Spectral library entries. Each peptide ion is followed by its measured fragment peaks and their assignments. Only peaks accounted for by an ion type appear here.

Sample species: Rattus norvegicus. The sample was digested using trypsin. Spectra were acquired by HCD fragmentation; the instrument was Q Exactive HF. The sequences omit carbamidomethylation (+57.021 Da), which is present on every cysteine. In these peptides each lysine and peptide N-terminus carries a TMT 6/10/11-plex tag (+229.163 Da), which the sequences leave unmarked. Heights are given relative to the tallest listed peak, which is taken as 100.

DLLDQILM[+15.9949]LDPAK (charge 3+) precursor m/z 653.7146
104.053 37 imm. M
230.171 92 intact tag
272.688 13 y3(2+)
376.275 99 y1
447.315 27 y2
458.282 10 b2
544.367 100 y3
659.395 22 y4
686.393 18 b4
772.468 10 y5
814.457 52 b5
927.543 38 b6
1040.619 14 b7
Probability correct: 0.95

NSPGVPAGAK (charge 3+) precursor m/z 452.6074
141.102 47 int PA-28
169.097 34 int PA
226.119 12 int PAG
230.170 41 intact tag
297.155 4 int PAGA
336.716 39 y5(2+)
344.214 13 b1
376.276 46 y1
403.247 6 a2
431.247 26 b2
447.315 17 y2
504.336 100 y3
557.324 6 a4
575.373 74 y4
585.320 96 b4
656.394 67 a5
672.425 33 y5
684.389 51 b5
Probability correct: 0.99

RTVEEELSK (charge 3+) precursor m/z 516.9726
102.056 51 imm. E
112.087 10 imm. R-17
230.170 67 intact tag
344.219 12 y4-18(2+)
358.222 20 b4(2+)
376.277 58 y1
408.743 23 y5-18(2+)
422.743 16 b5(2+)
423.244 16 b5(2+) M+1
463.308 100 y2
473.267 24 y6-18(2+)
487.254 40 b6(2+)
510.972 16 prec-18(3+)
543.801 17 b7(2+)
569.362 10 b3-17
576.394 38 y3
705.433 16 y4
827.454 13 b5-17
834.478 19 y5
956.487 16 b6-17
963.518 11 y6
973.523 16 b6
Probability correct: 0.99

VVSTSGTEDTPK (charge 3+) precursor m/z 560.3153
102.056 21 imm. E
230.171 58 intact tag
237.168 30 y2(2+)
301.246 8 a1
329.240 13 b1
376.276 85 y1
428.307 16 b2
473.330 100 y2
515.343 12 b3
616.390 16 b4
671.394 10 y4-18
689.408 10 y4
703.423 17 b5
760.442 23 b6
843.484 11 b7-18
861.488 12 b7
990.535 8 b8
Probability correct: 0.99

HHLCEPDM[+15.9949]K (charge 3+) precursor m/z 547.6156
102.055 14 imm. E
110.072 82 imm. H
230.170 100 intact tag
252.647 29 b2(2+)
309.191 29 b3(2+)
367.229 46 b1
368.199 35 y4(2+)
376.275 33 y1
389.204 26 b4(2+)
453.727 43 b5(2+)
459.313 28 y2-64
504.288 97 b2
574.341 19 y3-64
617.373 28 b3
671.396 62 y4-64
735.389 46 y4
777.394 14 b4
906.436 20 b5
Probability correct: 0.99

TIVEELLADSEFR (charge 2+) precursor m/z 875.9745
120.081 38 imm. F
158.093 8 y1-17
175.119 31 y1
230.171 58 intact tag
303.223 11 a1
305.162 17 y2-17
322.188 56 y2
331.219 38 b1
416.310 9 a2
444.303 39 b2
538.263 100 y4
543.371 27 b3
653.290 9 y5
672.419 22 b4
724.329 11 y6
801.459 38 b5
837.413 18 y7
866.973 27 prec-18(2+)
914.539 41 b6
950.505 15 y8
1027.625 22 b7
1079.540 16 y9
1098.654 13 b8
1208.582 21 y10
1213.693 45 b9
1307.652 28 y11
1420.734 20 y12
1429.766 9 b11
Probability correct: 0.99